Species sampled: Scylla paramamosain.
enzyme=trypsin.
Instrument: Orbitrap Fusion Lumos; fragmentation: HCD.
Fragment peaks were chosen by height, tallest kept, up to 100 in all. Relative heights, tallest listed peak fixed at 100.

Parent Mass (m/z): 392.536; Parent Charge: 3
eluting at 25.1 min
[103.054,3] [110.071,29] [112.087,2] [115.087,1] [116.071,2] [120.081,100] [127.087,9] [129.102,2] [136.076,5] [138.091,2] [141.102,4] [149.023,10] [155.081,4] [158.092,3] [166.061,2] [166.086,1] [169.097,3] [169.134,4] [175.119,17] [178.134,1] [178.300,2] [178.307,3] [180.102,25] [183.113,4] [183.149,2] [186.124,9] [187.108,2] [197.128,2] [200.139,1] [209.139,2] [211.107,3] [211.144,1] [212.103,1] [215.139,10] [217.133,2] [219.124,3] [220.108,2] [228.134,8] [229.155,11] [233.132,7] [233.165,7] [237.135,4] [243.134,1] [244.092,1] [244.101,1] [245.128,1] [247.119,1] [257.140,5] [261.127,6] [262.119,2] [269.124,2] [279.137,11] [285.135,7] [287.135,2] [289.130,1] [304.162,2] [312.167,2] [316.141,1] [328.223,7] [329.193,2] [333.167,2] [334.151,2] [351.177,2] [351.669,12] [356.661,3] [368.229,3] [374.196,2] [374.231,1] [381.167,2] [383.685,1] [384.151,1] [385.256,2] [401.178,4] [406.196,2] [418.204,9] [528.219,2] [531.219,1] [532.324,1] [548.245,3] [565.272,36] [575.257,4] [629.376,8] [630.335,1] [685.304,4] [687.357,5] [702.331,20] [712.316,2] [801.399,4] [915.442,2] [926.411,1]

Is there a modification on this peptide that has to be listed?
None to report.

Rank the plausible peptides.
FLNVHFNER
Confidence: 99%
Not ruled out: none in contention

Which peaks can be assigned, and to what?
{"immonium H": 110.07, "immonium R-NH3": 112.09, "immonium F": 120.08, "y1-NH3": 158.09, "y1": 175.12, "internal-LN-CO": 200.14, "internal-VH-CO": 209.14, "internal-LN": 228.13, "a2": 233.17, "internal-VH": 237.14, "internal-NE": 244.09, "internal-HF-CO": 257.14, "internal-FN": 262.12, "internal-HF": 285.14, "y2-NH3": 287.14, "y2": 304.16, "internal-NVH": 351.18, "y5^2": 351.67, "y3-NH3": 401.18, "y3": 418.20, "internal-HFNE": 528.22, "y4-NH3": 548.25, "y4": 565.27, "y5-NH3": 685.30, "y5": 702.33, "y6": 801.40, "y7": 915.44}

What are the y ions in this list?
y1, y2, y3, y4, y5, y6 and y7.

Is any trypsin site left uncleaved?
None present.